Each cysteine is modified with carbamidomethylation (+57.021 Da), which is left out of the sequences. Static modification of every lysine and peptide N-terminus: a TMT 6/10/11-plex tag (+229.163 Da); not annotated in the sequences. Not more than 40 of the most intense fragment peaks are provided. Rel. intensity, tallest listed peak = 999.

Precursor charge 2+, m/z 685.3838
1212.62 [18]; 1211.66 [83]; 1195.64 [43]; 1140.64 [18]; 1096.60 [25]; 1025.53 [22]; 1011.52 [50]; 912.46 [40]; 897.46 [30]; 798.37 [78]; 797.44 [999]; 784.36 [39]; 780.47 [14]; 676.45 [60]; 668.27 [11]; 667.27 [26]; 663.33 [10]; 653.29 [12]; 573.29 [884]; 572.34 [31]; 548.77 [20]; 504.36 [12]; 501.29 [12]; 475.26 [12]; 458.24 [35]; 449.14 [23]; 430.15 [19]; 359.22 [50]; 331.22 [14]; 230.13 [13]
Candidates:
* EVDPNIQAVR, almost certain
Modified residues: only the fixed ones
Calculated mass: 1368.7564 Da
Precursor mass error: -2.5 ppm
Matched intensity: 88%
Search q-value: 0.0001
Observed mass: 1368.753 Da
Annotated peaks: 797.44: y7 | 573.29: b3 | 798.37: y7 isotope | 676.45: prec-H2O++ | 1011.52: y9 | 359.22: b1 | 1195.64: b9 | 912.46: y8 | 784.36: b5 | 458.24: b2 | 897.46: b6 | 1096.60: b8 | 1025.53: b7 | 331.22: a1

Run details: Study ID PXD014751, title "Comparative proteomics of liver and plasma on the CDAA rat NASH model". The sample under study is from Rattus norvegicus. Sample conditions: strain: Han Wistar (RjHan:WI); time: 12 weeks on diet; diet: CDAA and CSAA animals mixed in one TMT plex. Peptides were generated by digestion with trypsin. Spectra were acquired by CID fragmentation; the instrument was Orbitrap Fusion Lumos. Fragment masses are of low resolution, good to about 0.5 m/z.